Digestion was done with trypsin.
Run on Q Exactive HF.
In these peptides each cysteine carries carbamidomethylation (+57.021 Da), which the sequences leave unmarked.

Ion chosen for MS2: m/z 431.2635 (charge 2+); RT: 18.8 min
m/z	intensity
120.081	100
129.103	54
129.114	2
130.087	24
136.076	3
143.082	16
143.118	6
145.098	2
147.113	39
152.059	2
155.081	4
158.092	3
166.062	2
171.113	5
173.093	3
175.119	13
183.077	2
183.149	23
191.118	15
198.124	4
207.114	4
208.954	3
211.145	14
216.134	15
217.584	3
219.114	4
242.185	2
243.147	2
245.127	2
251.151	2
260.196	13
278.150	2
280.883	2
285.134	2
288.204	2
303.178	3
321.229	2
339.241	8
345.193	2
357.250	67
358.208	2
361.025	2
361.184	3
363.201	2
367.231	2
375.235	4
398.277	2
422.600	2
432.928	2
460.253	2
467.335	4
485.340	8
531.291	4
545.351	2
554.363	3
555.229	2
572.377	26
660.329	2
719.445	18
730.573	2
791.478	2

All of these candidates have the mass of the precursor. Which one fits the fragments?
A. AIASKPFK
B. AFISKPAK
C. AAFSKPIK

Selected: C, AAFSKPIK. Ion types: b and y; matched: 2 for A, 3 for B and 8 for C.

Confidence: 0.99
Annotated peaks: [(147.113, "y1"), (260.196, "y2"), (357.250, "y3"), (485.340, "y4"), (572.377, "y5"), (719.445, "y6"), (143.082, "b2"), (358.208, "b7++"), (129.103, "y1-H2O"), (130.087, "y1-NH3"), (242.185, "y2-H2O"), (339.241, "y3-H2O"), (467.335, "y4-H2O"), (554.363, "y5-H2O"), (183.149, "int PI-CO"), (191.118, "int AF-CO"), (198.124, "int SK-H2O"), (211.145, "int PI"), (216.134, "int SK"), (219.114, "int AF"), (345.193, "int FSK-H2O"), (363.201, "int FSK"), (460.253, "int FSKP"), (120.081, "imm F")]